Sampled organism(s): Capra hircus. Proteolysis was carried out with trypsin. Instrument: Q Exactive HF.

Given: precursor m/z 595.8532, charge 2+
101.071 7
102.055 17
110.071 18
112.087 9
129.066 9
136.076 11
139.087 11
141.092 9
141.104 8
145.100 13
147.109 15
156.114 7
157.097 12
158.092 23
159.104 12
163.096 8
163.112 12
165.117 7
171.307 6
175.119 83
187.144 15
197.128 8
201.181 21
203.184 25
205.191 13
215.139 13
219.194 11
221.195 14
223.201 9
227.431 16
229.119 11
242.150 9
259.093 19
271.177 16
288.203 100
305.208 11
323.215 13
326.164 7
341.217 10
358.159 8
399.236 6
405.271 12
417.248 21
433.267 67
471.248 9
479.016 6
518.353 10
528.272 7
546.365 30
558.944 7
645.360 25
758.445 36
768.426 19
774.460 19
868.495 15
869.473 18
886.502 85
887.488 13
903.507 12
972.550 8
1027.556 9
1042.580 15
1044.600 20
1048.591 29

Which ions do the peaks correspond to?
- Imm-Q, 101.07
- Imm-E, 102.06
- Imm-R-NH3, 112.09
- y1-NH3, 158.09
- y1, 175.12
- int VE, 229.12
- int EE, 259.09
- y2-NH3, 271.18
- y2, 288.20
- int VEE, 358.16
- y3-H2O, 399.24
- a1, 405.27
- y3, 417.25
- b1, 433.27
- int LVEE, 471.25
- a2, 518.35
- y4-H2O, 528.27
- b2, 546.37
- y5, 645.36
- y6, 758.45
- b4, 774.46
- b5, 903.51

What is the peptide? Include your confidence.
[+304.2054]-QLVEEIR (high, 90%)